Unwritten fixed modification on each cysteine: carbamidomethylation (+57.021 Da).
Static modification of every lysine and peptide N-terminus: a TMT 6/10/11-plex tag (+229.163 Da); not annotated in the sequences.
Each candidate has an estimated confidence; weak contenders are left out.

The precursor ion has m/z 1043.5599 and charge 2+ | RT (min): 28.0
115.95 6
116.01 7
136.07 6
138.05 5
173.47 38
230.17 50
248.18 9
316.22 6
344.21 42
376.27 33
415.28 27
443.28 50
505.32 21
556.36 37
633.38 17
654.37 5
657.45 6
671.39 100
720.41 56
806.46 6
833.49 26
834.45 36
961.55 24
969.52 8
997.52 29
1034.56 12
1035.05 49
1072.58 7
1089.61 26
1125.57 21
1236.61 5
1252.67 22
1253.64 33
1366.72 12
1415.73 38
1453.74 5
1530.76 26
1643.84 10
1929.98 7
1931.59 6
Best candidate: NVIDYYQQISQEK
Estimated confidence: 99%
PTMs: only the fixed ones; Chemical formula: C88[13C]8H150N20[15N]2O29; Calculated monoisotopic mass: 2085.1148 Da; Backbone bonds with an ion: 12 of 12; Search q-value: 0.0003; Species: Chaetomium thermophilum; Residues whose order the peaks leave open: none
Ions assigned: 136.07 -> imm. Y, 230.17 -> cleaved tag, 316.22 -> a1, 344.21 -> b1, 376.27 -> y1, 415.28 -> a2, 443.28 -> b2, 505.32 -> y2, 556.36 -> b3, 633.38 -> y3, 654.37 -> b4-NH3, 671.39 -> b4, 720.41 -> y4, 806.46 -> a5, 833.49 -> y5, 834.45 -> b5, 961.55 -> y6, 969.52 -> a6, 997.52 -> b6, 1034.56 -> prec-H2O++, 1035.05 -> prec-NH3++, 1072.58 -> y7-NH3, 1089.61 -> y7, 1125.57 -> b7, 1236.61 -> b8-NH3, 1252.67 -> y8, 1253.64 -> b8, 1366.72 -> b9, 1415.73 -> y9, 1453.74 -> b10, 1530.76 -> y10, 1643.84 -> y11

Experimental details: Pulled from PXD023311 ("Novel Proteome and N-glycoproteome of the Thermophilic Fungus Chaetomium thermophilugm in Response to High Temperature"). The sample was taken from Thermochaetoides thermophila. Sample conditions: strain: CGMCC 3.17990; material: mycelium; medium: CCM medium; time: 3 days growth; temperature: 30, 50 and 55 °C mixed in one TMT set; fraction: 7. Digestion enzyme: trypsin. Tandem mass spectra were obtained on Q Exactive Plus by means of HCD fragmentation.